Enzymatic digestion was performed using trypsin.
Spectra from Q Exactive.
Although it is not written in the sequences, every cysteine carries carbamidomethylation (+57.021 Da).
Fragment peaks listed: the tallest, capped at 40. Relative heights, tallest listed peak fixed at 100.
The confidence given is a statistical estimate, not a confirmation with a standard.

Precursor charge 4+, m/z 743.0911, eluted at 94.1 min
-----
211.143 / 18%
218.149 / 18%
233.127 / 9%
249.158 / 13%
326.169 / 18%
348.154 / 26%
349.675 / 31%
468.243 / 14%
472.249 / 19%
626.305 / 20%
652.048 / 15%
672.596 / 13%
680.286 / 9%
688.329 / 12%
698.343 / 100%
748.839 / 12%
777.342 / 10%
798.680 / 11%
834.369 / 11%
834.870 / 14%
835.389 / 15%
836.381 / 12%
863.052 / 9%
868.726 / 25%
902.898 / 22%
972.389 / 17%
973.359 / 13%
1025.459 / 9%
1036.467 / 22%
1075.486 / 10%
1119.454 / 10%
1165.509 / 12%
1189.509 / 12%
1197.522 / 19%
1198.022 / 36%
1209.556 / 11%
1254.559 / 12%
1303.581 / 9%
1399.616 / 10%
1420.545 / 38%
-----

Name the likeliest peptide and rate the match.
TTYPIDETMIHNGPPHESNFGYSYAK [99%]

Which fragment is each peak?
| m/z | ion |
|---|---|
| 218.149 | y2 |
| 468.243 | y4 |
| 688.329 | y6 |
| 835.389 | y7 |
| 1036.467 | y9 |
| 1165.509 | y10 |
| 1399.616 | y12 |
| 748.839 | y13^2 |
| 777.342 | y14^2 |
| 834.369 | y15^2 |
| 902.898 | y16^2 |
| 1075.486 | y19^2 |
| 1197.522 | y21^2 |
| 798.680 | y21^3 |
| 836.381 | y22^3 |
| 868.726 | y23^3 |
| 348.154 | b3-18 |
| 326.169 | internal-PID |
| 834.870 | y15^2 isotope |
| 1198.022 | y21^2 isotope |

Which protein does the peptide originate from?
GDP-L-fucose synthase (GFUS, A0A671VU79), residues 139 to 164.

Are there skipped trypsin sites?
None present.

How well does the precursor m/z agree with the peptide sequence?
The calculated m/z comes out at 743.0907, for an error of +0.5 ppm.